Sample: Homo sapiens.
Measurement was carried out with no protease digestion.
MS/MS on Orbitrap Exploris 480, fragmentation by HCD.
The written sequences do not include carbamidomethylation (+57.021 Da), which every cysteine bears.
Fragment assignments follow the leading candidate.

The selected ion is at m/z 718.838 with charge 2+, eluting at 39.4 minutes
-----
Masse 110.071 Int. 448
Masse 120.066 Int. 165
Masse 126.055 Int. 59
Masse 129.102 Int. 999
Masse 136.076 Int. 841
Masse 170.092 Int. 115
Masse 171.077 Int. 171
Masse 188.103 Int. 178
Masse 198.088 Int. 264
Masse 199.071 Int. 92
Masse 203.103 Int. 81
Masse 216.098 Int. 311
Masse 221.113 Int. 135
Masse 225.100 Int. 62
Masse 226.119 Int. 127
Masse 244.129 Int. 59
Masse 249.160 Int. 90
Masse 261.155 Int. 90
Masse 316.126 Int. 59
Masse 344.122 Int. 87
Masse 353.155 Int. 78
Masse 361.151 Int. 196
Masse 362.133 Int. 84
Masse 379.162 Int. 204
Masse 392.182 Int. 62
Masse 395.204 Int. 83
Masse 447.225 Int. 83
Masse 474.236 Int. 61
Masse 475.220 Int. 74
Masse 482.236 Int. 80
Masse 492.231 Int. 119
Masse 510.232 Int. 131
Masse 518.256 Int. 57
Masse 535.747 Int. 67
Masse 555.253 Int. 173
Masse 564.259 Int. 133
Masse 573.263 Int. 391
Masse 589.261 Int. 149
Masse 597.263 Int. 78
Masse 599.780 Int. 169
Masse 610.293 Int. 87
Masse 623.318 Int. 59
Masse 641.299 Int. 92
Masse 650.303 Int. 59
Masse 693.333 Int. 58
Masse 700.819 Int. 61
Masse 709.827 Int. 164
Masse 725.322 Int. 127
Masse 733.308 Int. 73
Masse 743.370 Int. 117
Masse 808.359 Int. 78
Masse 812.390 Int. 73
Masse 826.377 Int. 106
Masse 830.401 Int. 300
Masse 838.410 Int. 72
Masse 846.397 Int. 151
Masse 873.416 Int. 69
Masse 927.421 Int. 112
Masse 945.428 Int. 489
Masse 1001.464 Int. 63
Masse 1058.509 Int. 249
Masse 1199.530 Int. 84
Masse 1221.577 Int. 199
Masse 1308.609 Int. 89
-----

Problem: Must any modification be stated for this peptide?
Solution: No modifications to list.

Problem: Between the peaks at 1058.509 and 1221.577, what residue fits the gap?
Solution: Subtraction gives 163.068, which matches the residue mass of tyrosine (Y) (163.063).

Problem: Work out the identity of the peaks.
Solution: 120.066: y1+ +T, 221.113: y2+ +T, 573.263: y6+, 743.370: y8+ +GI, 830.401: y9+ +S, 945.428: y10+ +D, 1058.509: y11+ +L, 1221.577: y12+ +Y, 1308.609: y13+ +S, 216.098: b2+ +QS, 379.162: b3+ +Y, 1001.464: b9+, 203.103: y2-H2O+, 555.253: y6-H2O+, 812.390: y9-H2O+, 927.421: y10-H2O+, 198.088: b2-H2O+, 199.071: b2-NH3+, 361.151: b3-H2O+, 362.133: b3-NH3+, 474.236: b4-H2O+, 475.220: b4-NH3+, 589.261: b5-H2O+, 846.397: b8-H2O+, 492.231: b9-H2O++, 535.747: b10-H2O++, 564.259: b11-H2O++, 1199.530: b12-NH3+, 599.780: b12-H2O++, 650.303: b13-H2O++, 188.103: a2+, 709.827: precursor-H2O++, 225.100: HS internal, 353.155: HSGA internal, 392.182: YLD internal, 395.204: SGIH internal, 110.071: immonium H, 136.076: immonium Y

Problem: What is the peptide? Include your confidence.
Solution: QSYLDSGIHSGATT
Conf.: 99%

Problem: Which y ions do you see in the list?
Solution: y1, y2, y6, y8, y9, y10, y11, y12 and y13.

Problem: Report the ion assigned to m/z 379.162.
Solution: Peak at m/z 379.162, assigned b3+: the first 3 residues (QSY), charge 1+.